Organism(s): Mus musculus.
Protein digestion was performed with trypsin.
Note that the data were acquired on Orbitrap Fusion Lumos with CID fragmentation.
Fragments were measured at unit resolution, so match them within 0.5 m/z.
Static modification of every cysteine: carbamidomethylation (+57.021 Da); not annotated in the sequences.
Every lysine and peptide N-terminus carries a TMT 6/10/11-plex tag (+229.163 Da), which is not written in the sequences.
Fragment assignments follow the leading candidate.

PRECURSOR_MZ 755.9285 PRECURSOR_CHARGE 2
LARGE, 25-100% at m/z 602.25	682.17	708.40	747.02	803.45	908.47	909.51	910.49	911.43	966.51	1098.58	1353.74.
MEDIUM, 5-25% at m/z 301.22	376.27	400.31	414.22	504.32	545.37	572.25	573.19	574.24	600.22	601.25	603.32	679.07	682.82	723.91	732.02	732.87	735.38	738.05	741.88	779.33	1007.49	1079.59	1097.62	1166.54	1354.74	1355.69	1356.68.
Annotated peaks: 376.27 (y1 +K); 504.32 (y2 +Q); 803.45 (y5 +AEV); 966.51 (y6 +Y); 1079.59 (y7 +L); 1166.54 (y8 +S); 545.37 (b3 +DSL); 708.40 (b4 +Y); 779.33 (b5 +A); 908.47 (b6 +E); 1007.49 (b7 +V); 414.22 (b2-H2O); 747.02 (precursor-H2O++)
ID: DSLYAEVQK
Probability correct: 99%
Other possibilities: none
PTMs: only the fixed ones | Formula: C62[13C]8H113N13[15N]2O21 | Calculated mass: 1509.8445 Da | Precursor mass error: -1.3 ppm | Matched intensity: 28% | Backbone bonds with an ion: 8 of 8 | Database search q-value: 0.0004 | Measured neutral mass: 1509.842 Da | Order not shown by the fragments: none